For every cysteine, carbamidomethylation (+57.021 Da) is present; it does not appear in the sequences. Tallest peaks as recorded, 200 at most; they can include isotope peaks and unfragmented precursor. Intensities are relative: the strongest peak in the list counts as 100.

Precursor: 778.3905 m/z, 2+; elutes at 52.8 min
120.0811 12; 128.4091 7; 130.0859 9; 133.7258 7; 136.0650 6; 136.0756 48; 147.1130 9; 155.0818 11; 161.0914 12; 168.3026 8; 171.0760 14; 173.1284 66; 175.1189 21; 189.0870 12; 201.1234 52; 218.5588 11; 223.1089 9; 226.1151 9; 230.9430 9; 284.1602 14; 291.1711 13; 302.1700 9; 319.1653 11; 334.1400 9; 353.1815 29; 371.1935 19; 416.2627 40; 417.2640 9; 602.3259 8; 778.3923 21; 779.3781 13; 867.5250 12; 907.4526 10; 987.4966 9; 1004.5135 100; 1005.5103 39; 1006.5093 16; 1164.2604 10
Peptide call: SLTSYPGFTADQLR [0.99]
Matched intensity: 75%
Bond coverage: 7 of 13
Precursor neutral mass: 1554.766 Da
Peptide ends: one end was not made by the enzyme
Residues whose order the peaks leave open: S1-L2, S4-Y5, G7-T9, A10-D11, Q12-L13
Peaks accounted for: 175.1189 is y1 +R | 416.2627 is y3 +QL | 602.3259 is y5 +AD | 907.4526 is y8 +GFT | 1004.5135 is y9 +P | 201.1234 is b2 +SL | 302.1700 is b3 +T | 987.4966 is y9-17 | 284.1602 is b3-18 | 371.1935 is b4-18 | 173.1284 is a2 | 778.3923 is p^2+ | 155.0818 is internal-PG | 161.0914 is internal-TS-28 | 171.0760 is internal-TS-18 | 189.0870 is internal-TS | 120.0811 is Imm-F | 136.0756 is Imm-Y | 417.2640 is y3 13C | 1005.5103 is y9 13C | 1006.5093 is y9 13C2

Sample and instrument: Digest: trypsin. Spectra were acquired on Q Exactive HF.